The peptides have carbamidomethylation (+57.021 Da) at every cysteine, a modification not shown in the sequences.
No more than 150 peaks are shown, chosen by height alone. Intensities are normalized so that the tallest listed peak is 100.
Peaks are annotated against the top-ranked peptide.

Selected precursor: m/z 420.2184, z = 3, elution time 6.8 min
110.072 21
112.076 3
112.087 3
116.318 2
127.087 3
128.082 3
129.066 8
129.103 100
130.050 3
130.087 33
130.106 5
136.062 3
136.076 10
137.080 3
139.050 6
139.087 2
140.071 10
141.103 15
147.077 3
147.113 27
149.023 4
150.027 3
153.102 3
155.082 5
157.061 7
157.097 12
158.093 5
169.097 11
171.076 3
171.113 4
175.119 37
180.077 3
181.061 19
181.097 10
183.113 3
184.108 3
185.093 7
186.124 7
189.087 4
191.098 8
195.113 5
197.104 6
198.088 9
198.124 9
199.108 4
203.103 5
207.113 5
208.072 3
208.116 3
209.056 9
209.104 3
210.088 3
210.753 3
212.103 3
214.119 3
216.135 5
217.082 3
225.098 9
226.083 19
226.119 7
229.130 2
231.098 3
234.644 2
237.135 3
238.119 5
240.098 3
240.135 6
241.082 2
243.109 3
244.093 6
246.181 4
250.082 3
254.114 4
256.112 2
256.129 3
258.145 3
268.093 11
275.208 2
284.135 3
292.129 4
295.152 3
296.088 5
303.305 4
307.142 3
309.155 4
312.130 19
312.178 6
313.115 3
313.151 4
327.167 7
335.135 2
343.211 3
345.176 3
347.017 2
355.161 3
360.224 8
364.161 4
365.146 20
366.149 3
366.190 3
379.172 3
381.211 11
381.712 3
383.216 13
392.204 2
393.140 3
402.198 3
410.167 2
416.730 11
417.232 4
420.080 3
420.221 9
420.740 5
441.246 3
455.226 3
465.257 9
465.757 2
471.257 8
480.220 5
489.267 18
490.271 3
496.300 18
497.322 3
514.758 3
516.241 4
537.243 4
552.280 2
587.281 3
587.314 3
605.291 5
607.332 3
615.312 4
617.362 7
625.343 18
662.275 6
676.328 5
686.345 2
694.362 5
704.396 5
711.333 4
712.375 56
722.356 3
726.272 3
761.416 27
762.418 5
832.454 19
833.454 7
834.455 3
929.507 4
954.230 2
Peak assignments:
m/z 147.113: y1+
m/z 246.181: y2+
m/z 360.224: y3+
m/z 489.267: y4+
m/z 617.362: y5+
m/z 704.396: y6+
m/z 761.416: y7+
m/z 381.211: y7++
m/z 832.454: y8+
m/z 416.730: y8++
m/z 929.507: y9+
m/z 465.257: y9++
m/z 243.109: b2+
m/z 129.103: y1-H2O+
m/z 130.087: y1-NH3+
m/z 471.257: y4-H2O+
m/z 225.098: b2-H2O+
m/z 226.083: b2-NH3+
m/z 312.130: b3-H2O+
m/z 313.115: b3-NH3+
m/z 410.167: b4-NH3+
m/z 480.220: b5-H2O+
m/z 537.243: b6-H2O+
m/z 420.221: precursor+++
m/z 226.119: int(PAG)
m/z 238.119: int(SPA-H2O)
m/z 256.129: int(SPA)
m/z 313.151: int(SPAG)
m/z 327.167: int(SKE-H2O)
m/z 345.176: int(SKE)
m/z 402.198: int(GSKE)
m/z 441.246: int(PAGSK)
m/z 130.106: y1-H2O+ isotope
m/z 381.712: y7++ isotope
m/z 417.232: y8++ isotope
m/z 465.757: y9++ isotope
m/z 490.271: y4+ isotope
m/z 762.418: y7+ isotope
m/z 833.454: y8+ isotope
m/z 834.455: y8+ 2nd isotope
ID: QNSPAGSKENVK
Confidence in the match: very high, 99%
Close rivals: none
Modifications: none
Formula: C51H87N17O20
Explained intensity: 40%
Bond coverage: 10 of 11
From protein: Ataxin-2 (Atxn2, O70305)
Organism: Mus musculus
Measured neutral mass: 1257.633 Da

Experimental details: The sample was prepared from Mus musculus. Conditions of this sample: strain: C57BL/6J; material: isolated lung alveolar type 2 cells; genotype: Sftpc I73T knock-in (I73T/CreERT). The protease here was trypsin. Mass spectrometer Q Exactive HF, fragmentation HCD.